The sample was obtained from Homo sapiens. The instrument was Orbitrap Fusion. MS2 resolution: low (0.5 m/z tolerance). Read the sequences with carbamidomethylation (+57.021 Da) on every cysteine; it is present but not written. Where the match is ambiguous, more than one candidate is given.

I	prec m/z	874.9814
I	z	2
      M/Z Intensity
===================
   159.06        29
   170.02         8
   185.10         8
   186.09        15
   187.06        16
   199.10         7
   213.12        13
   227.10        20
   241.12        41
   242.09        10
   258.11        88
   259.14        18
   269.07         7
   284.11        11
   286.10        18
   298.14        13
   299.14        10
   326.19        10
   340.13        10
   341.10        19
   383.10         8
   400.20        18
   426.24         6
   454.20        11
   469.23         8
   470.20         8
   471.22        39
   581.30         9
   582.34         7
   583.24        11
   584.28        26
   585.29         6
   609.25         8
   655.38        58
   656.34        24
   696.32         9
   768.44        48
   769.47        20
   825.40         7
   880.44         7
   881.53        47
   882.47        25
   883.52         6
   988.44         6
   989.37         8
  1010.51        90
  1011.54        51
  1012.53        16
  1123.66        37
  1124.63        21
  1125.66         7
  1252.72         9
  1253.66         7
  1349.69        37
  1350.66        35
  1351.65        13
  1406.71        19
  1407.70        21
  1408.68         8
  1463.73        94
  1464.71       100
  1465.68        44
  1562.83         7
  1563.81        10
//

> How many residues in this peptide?
Peptide length = 17 residues.

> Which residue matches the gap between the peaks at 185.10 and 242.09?
The gap equals 56.99 and corresponds to glycine (G), which has a residue mass of 57.02.

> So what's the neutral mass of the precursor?
It comes to 1747.948 Da, via (m/z − 1.00728) × 2.

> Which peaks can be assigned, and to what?
185.10 → y_1 +R[Label:13C(6)15N(4)]
242.09 → y_2 +G
299.14 → y_3 +G
471.22 → y_5 +AT
584.28 → y_6 +I
655.38 → y_7 +A
768.44 → y_8 +I
881.53 → y_9 +L
1010.51 → y_10 +E
1123.66 → y_11 +I
1252.72 → y_12 +E
1349.69 → y_13 +P
1406.71 → y_14 +G
1463.73 → y_15 +G
1562.83 → y_16 +V
286.10 → b_2 +WV
454.20 → y_5-NH3
269.07 → b_2-NH3
609.25 → b_6-NH3
258.11 → a_2
469.23 → a_5
400.20 → y_4 or b_4
585.29 → y_6 isotope
656.34 → y_7 isotope
769.47 → y_8 isotope
882.47 → y_9 isotope
1011.54 → y_10 isotope
1124.63 → y_11 isotope
1253.66 → y_12 isotope
1350.66 → y_13 isotope
1464.71 → y_15 isotope

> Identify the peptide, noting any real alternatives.
WVGGPEIELIAIATGGR[Label:13C(6)15N(4)]
P(correct): 0.99

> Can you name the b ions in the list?
b2.

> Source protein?
T-complex protein 1 subunit epsilon (CCT5, P48643), residues 324 to 340.

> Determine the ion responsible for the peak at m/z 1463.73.
m/z 1463.73, ion y_15, the last 15 residues (GGPEIELIAIATGGR), charge 1+.

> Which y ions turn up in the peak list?
y1, y2, y3, y5, y6, y7, y8, y9, y10, y11, y12, y13, y14, y15 and y16.